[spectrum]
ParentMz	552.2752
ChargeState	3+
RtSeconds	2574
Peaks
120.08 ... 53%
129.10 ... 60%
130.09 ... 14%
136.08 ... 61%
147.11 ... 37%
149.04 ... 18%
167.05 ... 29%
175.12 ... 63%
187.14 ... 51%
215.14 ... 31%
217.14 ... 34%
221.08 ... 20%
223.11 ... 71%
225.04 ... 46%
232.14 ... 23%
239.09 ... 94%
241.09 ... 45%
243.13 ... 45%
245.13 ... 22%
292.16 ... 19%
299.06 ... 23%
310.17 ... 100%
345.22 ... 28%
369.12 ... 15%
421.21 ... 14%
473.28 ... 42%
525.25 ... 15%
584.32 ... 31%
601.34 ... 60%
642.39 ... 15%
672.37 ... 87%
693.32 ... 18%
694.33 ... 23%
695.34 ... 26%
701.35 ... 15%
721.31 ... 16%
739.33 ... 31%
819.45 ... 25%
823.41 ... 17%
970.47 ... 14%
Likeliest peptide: SYDKGTSPFAQQLGR, probability 0.99
PTMs: none
Mass error: -4.4 ppm
Bonds covered: 8 of 14
Organism: Nitrospira moscoviensis
Residues the ladder does not order: S1-S7
Ions assigned:
mz,ion
120.08,F immonium
136.08,Y immonium
175.12,y1
223.11,a2
232.14,y2
245.13,internal-PF
345.22,y3
473.28,y4
584.32,y5-NH3
601.34,y5
672.37,y6
721.31,b7-H2O
739.33,b7
819.45,y7

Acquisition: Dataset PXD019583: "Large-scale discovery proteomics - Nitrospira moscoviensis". The specimen is from Nitrospira moscoviensis. Recorded for this sample: run type: fraction series; strain: M-1; genome: NZ_CP011801.1; material: cells; medium: NOB mineral salts medium with nitrite; setting: membrane bioreactor, steady state; extract: soluble protein fraction, high pH reversed-phase fractionated; fraction: high pH fraction 4. The proteins were cleaved with trypsin. Instrument of acquisition: Q Exactive.